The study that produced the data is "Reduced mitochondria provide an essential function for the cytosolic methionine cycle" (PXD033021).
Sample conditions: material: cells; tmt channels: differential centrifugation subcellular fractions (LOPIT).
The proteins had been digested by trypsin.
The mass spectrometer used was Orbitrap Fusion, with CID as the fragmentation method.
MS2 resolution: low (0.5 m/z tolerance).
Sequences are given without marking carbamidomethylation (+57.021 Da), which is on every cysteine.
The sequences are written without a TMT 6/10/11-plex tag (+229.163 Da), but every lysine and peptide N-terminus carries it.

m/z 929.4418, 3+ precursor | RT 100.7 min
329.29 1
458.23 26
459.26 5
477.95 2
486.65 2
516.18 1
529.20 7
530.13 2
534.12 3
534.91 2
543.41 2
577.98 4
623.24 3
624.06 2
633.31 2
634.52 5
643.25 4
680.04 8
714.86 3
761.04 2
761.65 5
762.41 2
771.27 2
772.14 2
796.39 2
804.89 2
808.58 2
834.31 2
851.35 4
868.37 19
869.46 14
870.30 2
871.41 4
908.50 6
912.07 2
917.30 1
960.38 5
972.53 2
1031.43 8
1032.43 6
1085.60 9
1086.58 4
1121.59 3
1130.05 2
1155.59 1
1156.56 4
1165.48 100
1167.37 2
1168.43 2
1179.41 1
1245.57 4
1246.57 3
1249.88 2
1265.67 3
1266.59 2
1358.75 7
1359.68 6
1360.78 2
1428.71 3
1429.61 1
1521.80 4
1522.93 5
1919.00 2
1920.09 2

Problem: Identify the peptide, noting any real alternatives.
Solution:
* VNNAQDTICIYSM(ox)YPQNAPADR, confident, 99%

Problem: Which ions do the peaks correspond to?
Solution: 458.23: y4+; 529.20: y5+; 643.25: y6+; 868.37: y8+; 1031.43: y9+; 1265.67: y11+; 1428.71: y12+; 714.86: y12++; 329.29: b1+; 871.41: b6+; 972.53: b7+; 1085.60: b8+; 1245.57: b9+; 1358.75: b10+; 680.04: b10++; 1521.80: b11+; 761.65: b11++; 1165.48: b18++; 459.26: y4+ M+1; 530.13: y5+ M+1; 1032.43: y9+ M+1; 1086.58: b8+ M+1; 1246.57: b9+ M+1; 1266.59: y11+ M+1; 1359.68: b10+ M+1; 1429.61: y12+ M+1

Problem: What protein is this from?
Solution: YbjN domain-containing protein (PAPYR_1983, A0ABQ8UUJ3), residues 49 to 70.

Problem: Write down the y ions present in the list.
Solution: y4, y5, y6, y8, y9, y11 and y12.